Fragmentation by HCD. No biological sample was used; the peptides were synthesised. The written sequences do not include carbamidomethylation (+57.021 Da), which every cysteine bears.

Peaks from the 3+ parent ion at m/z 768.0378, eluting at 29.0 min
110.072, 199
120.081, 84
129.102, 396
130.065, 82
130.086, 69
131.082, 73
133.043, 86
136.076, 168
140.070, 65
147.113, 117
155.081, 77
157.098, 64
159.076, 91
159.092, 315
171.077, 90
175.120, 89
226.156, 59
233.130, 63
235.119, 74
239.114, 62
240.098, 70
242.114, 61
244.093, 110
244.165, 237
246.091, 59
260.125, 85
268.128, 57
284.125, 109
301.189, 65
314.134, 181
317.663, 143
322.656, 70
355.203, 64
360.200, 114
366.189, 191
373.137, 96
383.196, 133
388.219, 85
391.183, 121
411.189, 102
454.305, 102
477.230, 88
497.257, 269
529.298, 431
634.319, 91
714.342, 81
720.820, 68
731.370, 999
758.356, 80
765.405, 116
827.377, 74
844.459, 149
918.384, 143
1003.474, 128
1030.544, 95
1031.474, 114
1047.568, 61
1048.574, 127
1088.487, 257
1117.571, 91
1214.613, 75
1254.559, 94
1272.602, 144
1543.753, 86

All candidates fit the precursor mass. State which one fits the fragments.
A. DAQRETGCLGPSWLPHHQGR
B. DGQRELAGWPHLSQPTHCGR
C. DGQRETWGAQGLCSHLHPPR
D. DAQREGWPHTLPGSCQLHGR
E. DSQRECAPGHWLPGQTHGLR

Candidate A, DAQRETGCLGPSWLPHHQGR.

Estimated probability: 99%
Peaks accounted for: {"110.072": "H immonium", "133.043": "C(cam) immonium", "155.081": "internal GP", "159.076": "a2", "159.092": "W immonium", "175.120": "y1", "235.119": "internal PH", "242.114": "internal GPS", "317.663": "y5++", "360.200": "y3", "366.189": "y6++", "497.257": "y4", "634.319": "y5", "714.342": "y6-NH3", "720.820": "b13-H2O++", "731.370": "y6", "758.356": "b7", "844.459": "y7", "918.384": "b8", "1030.544": "y8", "1031.474": "b9", "1088.487": "b10", "1117.571": "y9", "1214.613": "y10", "1254.559": "b12-H2O"}